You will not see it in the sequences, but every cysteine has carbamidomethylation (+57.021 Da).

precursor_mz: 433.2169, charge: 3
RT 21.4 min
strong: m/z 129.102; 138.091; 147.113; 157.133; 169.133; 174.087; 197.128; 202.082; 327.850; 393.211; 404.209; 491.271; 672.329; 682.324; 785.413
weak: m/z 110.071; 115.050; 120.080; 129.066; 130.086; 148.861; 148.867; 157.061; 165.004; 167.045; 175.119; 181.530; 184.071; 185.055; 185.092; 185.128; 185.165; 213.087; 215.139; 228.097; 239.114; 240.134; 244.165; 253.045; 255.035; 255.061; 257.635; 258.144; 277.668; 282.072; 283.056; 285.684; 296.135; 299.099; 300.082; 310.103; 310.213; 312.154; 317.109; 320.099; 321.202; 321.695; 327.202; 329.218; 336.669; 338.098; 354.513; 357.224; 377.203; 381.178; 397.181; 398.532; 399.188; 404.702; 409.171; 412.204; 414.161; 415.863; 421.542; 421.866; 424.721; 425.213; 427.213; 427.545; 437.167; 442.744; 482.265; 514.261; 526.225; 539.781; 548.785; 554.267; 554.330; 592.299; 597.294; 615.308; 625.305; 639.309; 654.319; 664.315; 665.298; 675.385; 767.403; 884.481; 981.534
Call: NSDPVIGTHTEK (almost certain, 99%)
PTMs: none
Molecular formula: C54H88N16O21
Calculated monoisotopic mass: 1296.6310 Da
Intensity explained: 62%
Protein: SAM domain-containing protein SAMSN-1 (SAMSN1, Q9NSI8)
Stretches of unproven order: T10-E11
Peaks accounted for: 110.07 Imm-H, 129.10 y1-H2O, 130.09 y1-NH3, 147.11 y1, 169.13 int. PV-CO, 174.09 a2, 184.07 b2-H2O, 185.06 b2-NH3, 185.09 int. DP-CO, 197.13 int. PV, 202.08 b2, 213.09 int. DP, 239.11 int. TH, 257.64 y4^2, 258.14 y2-H2O, 296.14 int. GTH, 299.10 b3-H2O, 300.08 b3-NH3, 310.21 int. PVI, 312.15 int. DPV, 317.11 b3, 327.85 y9^3, 336.67 y6^2, 377.20 y3, 393.21 y7^2, 397.18 int. GTHT, 399.19 int. SDPV, 414.16 b4, 427.21 parent-H2O^3, 427.55 parent-NH3^3, 442.74 y8^2, 482.27 y9-H2O^2, 491.27 y9^2, 514.26 y4, 539.78 y10-H2O^2, 548.79 y10^2, 592.30 y11^2, 597.29 y5-H2O, 615.31 y5, 654.32 y6-H2O, 672.33 y6, 767.40 y7-H2O, 785.41 y7, 884.48 y8, 981.53 y9

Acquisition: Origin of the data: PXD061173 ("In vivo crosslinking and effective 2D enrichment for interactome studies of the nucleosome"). Taxonomy: Homo sapiens. Sample conditions: strain: K562; material: whole cells; treatment: in vivo crosslinking with DSBSO; dose: 2 mM DSBSO; extract: DBCO bead affinity enrichment of crosslinked peptides, size exclusion fractionation; fraction: SEC fraction 10. Proteolysis: trypsin. Acquired on Orbitrap Eclipse with HCD.